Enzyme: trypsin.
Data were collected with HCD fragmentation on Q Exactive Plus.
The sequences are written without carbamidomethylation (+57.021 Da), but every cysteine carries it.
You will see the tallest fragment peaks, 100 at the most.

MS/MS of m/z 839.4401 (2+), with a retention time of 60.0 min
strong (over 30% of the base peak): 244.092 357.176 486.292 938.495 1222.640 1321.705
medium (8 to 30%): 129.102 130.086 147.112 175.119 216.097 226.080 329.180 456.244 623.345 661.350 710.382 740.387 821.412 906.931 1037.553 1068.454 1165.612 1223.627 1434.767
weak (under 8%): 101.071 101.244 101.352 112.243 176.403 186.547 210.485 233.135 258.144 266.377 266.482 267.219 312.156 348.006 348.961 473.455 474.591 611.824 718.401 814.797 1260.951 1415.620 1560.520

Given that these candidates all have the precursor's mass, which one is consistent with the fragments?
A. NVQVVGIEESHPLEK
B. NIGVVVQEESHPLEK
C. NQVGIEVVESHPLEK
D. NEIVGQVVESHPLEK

Answer: D, NEIVGQVVESHPLEK.

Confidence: 0.99
Annotation: 147.11 -> y1+ +K; 486.29 -> y4+ +PLE; 623.35 -> y5+ +H; 710.38 -> y6+ +S; 938.50 -> y8+ +VE; 1037.55 -> y9+ +V; 1165.61 -> y10+ +Q; 1222.64 -> y11+ +G; 611.82 -> y11++; 1321.71 -> y12+ +V; 661.35 -> y12++; 1434.77 -> y13+ +I; 244.09 -> b2+ +NE; 357.18 -> b3+ +I; 456.24 -> b4+ +V; 740.39 -> b7+ +GQV; 129.10 -> y1-H2O+; 130.09 -> y1-NH3+; 258.14 -> y2-H2O+; 821.41 -> y7-H2O+; 226.08 -> b2-H2O+; 216.10 -> a2+; 329.18 -> a3+; 101.07 -> imm Q